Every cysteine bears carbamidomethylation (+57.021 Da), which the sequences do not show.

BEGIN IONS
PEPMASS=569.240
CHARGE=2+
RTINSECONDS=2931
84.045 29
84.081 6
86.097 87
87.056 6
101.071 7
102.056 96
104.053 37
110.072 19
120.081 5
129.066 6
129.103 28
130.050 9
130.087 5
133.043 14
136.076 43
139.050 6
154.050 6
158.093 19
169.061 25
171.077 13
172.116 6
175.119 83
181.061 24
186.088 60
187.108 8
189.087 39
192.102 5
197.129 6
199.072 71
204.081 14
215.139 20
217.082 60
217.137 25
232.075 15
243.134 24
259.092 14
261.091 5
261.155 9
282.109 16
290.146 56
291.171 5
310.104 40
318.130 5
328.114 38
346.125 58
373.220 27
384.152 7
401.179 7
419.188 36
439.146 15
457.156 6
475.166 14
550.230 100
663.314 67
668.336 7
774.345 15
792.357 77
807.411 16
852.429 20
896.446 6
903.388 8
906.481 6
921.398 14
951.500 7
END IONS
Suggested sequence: (+42.01)-SSEEIMEDR - 99%
Modified residues: acetylation on the N-terminus
Formula: C44H72N12O21S
Calculated mass: 1136.4656 Da
Share of listed intensity explained: 67%
Measured neutral mass: 1136.465 Da
Residues whose order the peaks leave open: none
Peak assignments:
m/z 84.045: imm(E-H2O)
m/z 86.097: imm(L/I)
m/z 102.056: a1
m/z 104.053: imm(M)
m/z 130.050: b1
m/z 158.093: y1-NH3
m/z 175.119: y1
m/z 189.087: a2
m/z 199.072: b2-H2O
m/z 215.139: int EI-CO
m/z 217.082: b2
m/z 243.134: int EI
m/z 259.092: int EE
m/z 261.091: int ME
m/z 290.146: y2
m/z 318.130: a3
m/z 328.114: b3-H2O
m/z 346.125: b3
m/z 401.179: y3-H2O
m/z 419.188: y3
m/z 457.156: b4-H2O
m/z 475.166: b4
m/z 550.230: y4
m/z 663.314: y5
m/z 774.345: y6-H2O
m/z 792.357: y6
m/z 903.388: y7-H2O
m/z 921.398: y7

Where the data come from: Digestion enzyme: trypsin. Data were collected on Q Exactive.